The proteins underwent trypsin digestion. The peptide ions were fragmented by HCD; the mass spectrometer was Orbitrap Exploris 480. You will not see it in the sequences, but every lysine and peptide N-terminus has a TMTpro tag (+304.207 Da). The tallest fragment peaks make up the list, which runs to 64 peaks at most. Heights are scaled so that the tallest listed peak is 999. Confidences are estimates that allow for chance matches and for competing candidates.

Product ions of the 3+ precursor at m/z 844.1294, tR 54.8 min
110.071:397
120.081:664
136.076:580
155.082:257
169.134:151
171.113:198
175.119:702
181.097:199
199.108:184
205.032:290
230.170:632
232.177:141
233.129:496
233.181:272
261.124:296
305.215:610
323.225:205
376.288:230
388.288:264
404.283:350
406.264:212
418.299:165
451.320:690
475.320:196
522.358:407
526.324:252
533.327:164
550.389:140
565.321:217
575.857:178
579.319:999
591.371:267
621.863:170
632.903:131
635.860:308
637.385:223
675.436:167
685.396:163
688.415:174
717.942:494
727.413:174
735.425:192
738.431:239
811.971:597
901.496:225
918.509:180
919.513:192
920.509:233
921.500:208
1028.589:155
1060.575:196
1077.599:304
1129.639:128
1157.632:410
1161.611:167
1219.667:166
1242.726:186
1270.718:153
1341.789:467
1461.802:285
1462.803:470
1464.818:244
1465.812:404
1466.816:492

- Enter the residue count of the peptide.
  It has 16 residues.

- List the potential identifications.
    RMLPPEELVPYYTDAK (prob. 99%)

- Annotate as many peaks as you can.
  136.076 is immonium Y | 305.215 is whole tag | 451.320 is y1 | 522.358 is y2 | 579.319 is b7²⁺ | 635.860 is b8²⁺ | 637.385 is y3 | 685.396 is b9²⁺ | 688.415 is b3-NH3 | 738.431 is y4 | 901.496 is y5 | 1028.589 is b6 | 1129.639 is a7 | 1157.632 is b7 | 1161.611 is y7 | 1242.726 is a8 | 1270.718 is b8

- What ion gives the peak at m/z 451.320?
  The ion y1 gives the peak at m/z 451.320; it corresponds to the last residue (K), charge 1+.